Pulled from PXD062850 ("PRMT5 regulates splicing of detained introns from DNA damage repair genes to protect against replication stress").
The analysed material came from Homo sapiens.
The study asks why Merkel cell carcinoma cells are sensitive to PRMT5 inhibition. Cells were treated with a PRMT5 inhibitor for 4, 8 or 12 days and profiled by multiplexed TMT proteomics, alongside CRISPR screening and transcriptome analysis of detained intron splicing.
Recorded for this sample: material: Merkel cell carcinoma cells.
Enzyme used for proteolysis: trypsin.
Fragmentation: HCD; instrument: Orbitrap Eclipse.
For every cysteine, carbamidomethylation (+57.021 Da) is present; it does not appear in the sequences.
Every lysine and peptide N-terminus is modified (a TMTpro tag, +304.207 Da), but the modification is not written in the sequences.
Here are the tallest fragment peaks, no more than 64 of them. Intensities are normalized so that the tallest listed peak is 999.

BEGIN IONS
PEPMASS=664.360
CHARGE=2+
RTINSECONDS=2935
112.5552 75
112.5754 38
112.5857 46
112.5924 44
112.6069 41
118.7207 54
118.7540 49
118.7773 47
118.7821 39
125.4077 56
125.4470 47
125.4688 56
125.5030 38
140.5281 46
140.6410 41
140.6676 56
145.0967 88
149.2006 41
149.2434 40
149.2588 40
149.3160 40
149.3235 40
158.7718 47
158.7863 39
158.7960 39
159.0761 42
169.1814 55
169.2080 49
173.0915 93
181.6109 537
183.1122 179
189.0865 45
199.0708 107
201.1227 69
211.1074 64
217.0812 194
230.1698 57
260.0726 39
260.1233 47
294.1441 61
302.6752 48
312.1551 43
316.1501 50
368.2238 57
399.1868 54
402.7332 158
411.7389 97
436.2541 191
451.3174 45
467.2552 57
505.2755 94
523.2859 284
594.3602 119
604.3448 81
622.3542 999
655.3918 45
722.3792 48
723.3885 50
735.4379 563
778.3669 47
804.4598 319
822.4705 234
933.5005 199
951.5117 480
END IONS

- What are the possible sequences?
  MSVLSEVTAS
Estimated confidence: almost certain

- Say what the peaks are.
  436.25 is b1 | 523.29 is b2 | 622.35 is b3 | 735.44 is b4 | 822.47 is b5 | 951.51 is b6 | 159.08 is y2-H2O | 260.12 is y3-H2O | 505.28 is b2-H2O | 604.34 is b3-H2O | 804.46 is b5-H2O | 933.50 is b6-H2O | 594.36 is a3 | 145.10 is int. TA-CO | 173.09 is int. TA | 183.11 is int. LS-H2O | 189.09 is int. SE-CO | 199.07 is int. SE-H2O | 201.12 is int. LS | 217.08 is int. SE | 316.15 is int. SEV

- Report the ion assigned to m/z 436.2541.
  m/z 436.2541 is due to b1, that is, the first residue (M), charge 1+.

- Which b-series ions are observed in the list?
  b1, b2, b3, b4, b5 and b6.